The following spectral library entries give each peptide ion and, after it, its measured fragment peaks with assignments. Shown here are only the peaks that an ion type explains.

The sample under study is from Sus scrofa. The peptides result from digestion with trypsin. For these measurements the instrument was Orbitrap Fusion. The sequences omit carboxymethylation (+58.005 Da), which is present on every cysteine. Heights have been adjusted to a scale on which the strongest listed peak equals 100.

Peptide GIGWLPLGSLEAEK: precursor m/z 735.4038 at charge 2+
143.117 5 a2
159.091 8 Imm-W
171.112 1 b2
216.113 5 int. GW-CO
228.134 2 b3
244.108 11 int. GW
347.192 1 y3
357.193 4 int. IGW
386.219 13 a4
414.214 17 b4
472.259 6 y9²⁺
476.235 2 y4
499.303 16 a5
509.289 1 b5-H2O
527.299 9 b5
589.320 2 y5
597.325 3 int. PLGSLE
726.398 3 parent-H2O²⁺
733.373 7 y7
846.458 3 y8
925.499 3 y9-H2O
943.511 100 y9
1056.594 22 y10
1299.695 4 y12
Certainty: secure, 99%

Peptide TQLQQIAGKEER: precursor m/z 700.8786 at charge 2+
175.121 23 y1
230.116 100 b2
242.153 14 int. QL
304.165 27 y2
325.190 10 b3-H2O
343.202 24 b3
370.214 13 int. QLQ
471.266 10 b4
521.280 16 y9-NH3²⁺
586.334 37 y10²⁺
599.324 12 b5
618.330 41 y5
641.855 13 y11-NH3²⁺
689.368 89 y6
692.375 11 parent-NH3²⁺
802.453 69 y7
913.487 16 y8-NH3
930.513 79 y8
1041.548 20 y9-NH3
1058.572 66 y9
1171.657 64 y10
Certainty: secure, 99%

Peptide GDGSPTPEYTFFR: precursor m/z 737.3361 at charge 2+
173.055 10 b2
175.118 16 y1
299.099 11 b4-H2O
480.236 33 y7²⁺
570.297 11 y4
579.287 12 y9²⁺
733.370 18 y5
959.464 100 y7
1060.513 13 y8
1157.564 66 y9
Certainty: secure, 99%

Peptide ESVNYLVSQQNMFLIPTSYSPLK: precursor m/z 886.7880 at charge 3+
357.250 7 y3
412.184 4 b4-H2O
444.283 6 y4
446.743 12 y8²⁺
458.198 5 int. SQQN
575.248 9 b5-H2O
593.260 5 b5
694.378 7 y6
706.341 4 b6
787.395 9 b7-H2O
788.386 5 b7-NH3
795.429 6 y7
805.411 11 b7
874.462 4 y8-H2O
892.478 100 y8
1005.561 19 y9
1118.647 15 y10
1262.600 3 b11
1265.716 16 y11
1376.624 3 b12-NH3
1393.655 7 b12
Certainty: secure, 99%

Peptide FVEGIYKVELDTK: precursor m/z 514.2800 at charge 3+
130.087 8 y1-NH3
136.076 15 Imm-Y
147.113 15 y1
219.150 100 a2
230.150 8 y2-H2O
247.145 21 b2
248.161 60 y2
292.166 10 int. YK
300.156 7 int. EGI
476.272 8 y4
498.278 10 y8²⁺
583.328 25 y10²⁺
605.315 13 y5
638.845 30 y11-H2O²⁺
647.849 69 y11²⁺
697.384 19 y12²⁺
704.377 25 y6
832.478 16 y7
995.541 23 y8
Certainty: probable, 85%
Not ruled out: FVEGLYKVELDTK - outside chance, 10%